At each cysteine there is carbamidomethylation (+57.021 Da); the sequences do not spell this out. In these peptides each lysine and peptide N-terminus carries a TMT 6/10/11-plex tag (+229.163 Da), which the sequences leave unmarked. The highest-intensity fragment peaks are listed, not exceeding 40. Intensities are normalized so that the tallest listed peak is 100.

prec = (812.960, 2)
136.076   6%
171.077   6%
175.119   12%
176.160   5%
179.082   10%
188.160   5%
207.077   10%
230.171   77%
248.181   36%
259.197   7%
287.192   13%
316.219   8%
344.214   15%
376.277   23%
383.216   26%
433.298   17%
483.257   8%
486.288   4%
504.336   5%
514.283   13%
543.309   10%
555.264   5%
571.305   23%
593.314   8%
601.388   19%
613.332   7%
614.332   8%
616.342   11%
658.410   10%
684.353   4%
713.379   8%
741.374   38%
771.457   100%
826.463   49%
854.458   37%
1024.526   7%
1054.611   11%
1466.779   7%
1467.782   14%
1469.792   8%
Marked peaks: 376.277 = y1 +K; 433.298 = y2 +G; 504.336 = y3 +A; 601.388 = y4 +P; 658.410 = y5 +G; 771.457 = y6 +P(ox); 1054.611 = y9 +P(ox)GL; 287.192 = b1 +G; 344.214 = b2 +G; 514.283 = b4 +P(ox)G; 571.305 = b5 +G; 684.353 = b6 +P(ox); 741.374 = b7 +G; 854.458 = b8 +L; 1024.526 = b10 +P(ox)G; 259.197 = a1; 316.219 = a2; 486.288 = a4; 543.309 = a5; 713.379 = a7; 826.463 = a8; 171.077 = int GP(ox); 230.171 = intact tag
Candidate: GGP(ox)GGP(ox)GLP(ox)GPAGK (likely, 75%); or none of these (long shot, 25%)

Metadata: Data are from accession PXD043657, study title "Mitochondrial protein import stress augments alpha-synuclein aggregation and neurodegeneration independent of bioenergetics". organism=Mus musculus. Recorded for this sample: material: spinal cord, Triton X-100 insoluble fraction; extract: 0.5% Triton X-100 insoluble fraction. The digesting enzyme was trypsin. The measurements were made on Orbitrap Fusion Lumos.